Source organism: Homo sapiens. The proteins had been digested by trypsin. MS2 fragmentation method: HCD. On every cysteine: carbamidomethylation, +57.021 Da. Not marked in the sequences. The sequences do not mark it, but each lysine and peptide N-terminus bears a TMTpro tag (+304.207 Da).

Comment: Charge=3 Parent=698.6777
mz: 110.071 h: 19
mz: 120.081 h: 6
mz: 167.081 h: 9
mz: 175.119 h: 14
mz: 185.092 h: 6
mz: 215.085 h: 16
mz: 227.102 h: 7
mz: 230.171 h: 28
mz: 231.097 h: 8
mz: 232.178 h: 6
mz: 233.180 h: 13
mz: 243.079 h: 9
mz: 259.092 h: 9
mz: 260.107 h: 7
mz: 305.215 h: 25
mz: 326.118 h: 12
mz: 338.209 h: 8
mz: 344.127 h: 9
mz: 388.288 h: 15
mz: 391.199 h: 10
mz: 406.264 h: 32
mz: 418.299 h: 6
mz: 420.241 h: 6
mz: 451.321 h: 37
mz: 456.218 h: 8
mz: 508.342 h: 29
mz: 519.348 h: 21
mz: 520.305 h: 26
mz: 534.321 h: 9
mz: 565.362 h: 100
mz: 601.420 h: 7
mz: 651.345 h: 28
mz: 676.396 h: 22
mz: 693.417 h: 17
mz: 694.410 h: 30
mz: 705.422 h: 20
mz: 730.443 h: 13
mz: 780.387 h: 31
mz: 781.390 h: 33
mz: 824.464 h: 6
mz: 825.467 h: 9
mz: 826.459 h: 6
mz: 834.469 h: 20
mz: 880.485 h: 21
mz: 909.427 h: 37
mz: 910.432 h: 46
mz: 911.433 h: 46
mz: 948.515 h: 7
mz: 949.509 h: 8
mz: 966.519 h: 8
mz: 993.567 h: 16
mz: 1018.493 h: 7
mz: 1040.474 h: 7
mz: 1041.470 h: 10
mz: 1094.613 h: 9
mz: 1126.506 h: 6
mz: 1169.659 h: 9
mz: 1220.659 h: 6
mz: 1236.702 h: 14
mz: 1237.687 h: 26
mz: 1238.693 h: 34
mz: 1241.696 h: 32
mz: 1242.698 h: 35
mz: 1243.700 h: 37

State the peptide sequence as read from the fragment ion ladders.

Given a precursor m/z of 698.6777 and a charge of 3+, the neutral mass equals 2093.011 Da.

y ions, from the C-terminus, starting at water plus a proton (19.018):
y1 451.321: +432.303 = K(+304.21)
y2 508.342: +57.021 = G
y3 565.362: +57.020 = G
y4 693.417: +128.055 = Q
y5 824.464: +131.047 = M
What remains between the final y ion and the whole peptide (MH+)? 1269.55 = an open gap

b series, read from the N-terminus, beginning at a proton (1.007):
b1 406.264: +405.257 = T with the terminal +304.21
b2 520.305: +114.041 = N
b3 651.345: +131.040 = M
b4 780.387: +129.042 = E
b5 909.427: +129.040 = E
b6 1040.474: +131.047 = M

Joining the ladders at b 1040.474 and y 824.464: 230.09 = a gap that could be E + T

Combined: TNMEEM[gap 230.09]MQGGK. These steps give only the mass of each gap.

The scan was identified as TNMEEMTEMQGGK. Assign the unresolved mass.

230.09 = TE (calculated 230.090)
The whole peptide comes to 2093.009 Da, against 2093.011 measured.

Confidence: high, 99%
Peaks accounted for: 305.215: cleaved tag, 406.264: b1, 451.321: y1, 508.342: y2, 520.305: b2, 565.362: y3, 651.345: b3, 676.396: y4-NH3, 693.417: y4, 780.387: b4, 824.464: y5, 909.427: b5, 1040.474: b6